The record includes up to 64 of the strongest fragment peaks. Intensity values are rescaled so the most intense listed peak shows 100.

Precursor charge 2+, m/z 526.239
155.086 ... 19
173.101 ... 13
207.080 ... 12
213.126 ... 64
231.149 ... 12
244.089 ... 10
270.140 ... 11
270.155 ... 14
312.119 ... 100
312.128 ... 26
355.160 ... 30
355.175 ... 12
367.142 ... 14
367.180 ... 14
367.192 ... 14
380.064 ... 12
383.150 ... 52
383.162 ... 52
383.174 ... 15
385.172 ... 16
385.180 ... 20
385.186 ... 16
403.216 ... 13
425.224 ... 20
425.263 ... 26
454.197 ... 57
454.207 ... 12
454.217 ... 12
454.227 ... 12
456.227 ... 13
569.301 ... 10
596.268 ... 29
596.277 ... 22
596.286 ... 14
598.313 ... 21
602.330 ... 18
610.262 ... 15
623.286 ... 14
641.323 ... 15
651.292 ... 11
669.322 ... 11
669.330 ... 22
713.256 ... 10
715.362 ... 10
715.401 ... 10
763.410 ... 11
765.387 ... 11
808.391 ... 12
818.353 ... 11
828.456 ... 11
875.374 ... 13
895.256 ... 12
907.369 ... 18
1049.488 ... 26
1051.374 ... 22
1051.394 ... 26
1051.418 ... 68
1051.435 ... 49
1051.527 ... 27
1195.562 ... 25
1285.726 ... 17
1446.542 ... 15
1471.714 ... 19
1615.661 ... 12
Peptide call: [-17.0265]-QEAAAAAADGPP
Posterior probability: 99%
Chemical formula: C44H66N12O18
Monoisotopic mass: 1050.4618 Da
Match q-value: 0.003
Taxon: Homo sapiens
Observed mass: 1050.463 Da
Assigned peaks: 213.126 (y2), 270.140 (y3), 312.119 (b3), 355.160 (a4), 383.162 (b4), 385.172 (y4), 454.197 (b5), 596.268 (b7), 669.322 (y8)

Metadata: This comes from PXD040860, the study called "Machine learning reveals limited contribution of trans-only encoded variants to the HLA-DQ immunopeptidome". Taxon: Homo sapiens. The sample: run type: fraction series; strain: IHW09090; material: HLA-homozygous B lymphoblastoid cells; medium: RPMI with 15% fetal bovine serum and sodium pyruvate; extract: HLA-DQ-bound peptides (SPVL3 antibody affinity eluate); fraction: RP-HPLC fraction 16. No protease step here; the peptides were measured undigested. What were the spectra measured on? TripleTOF 5600.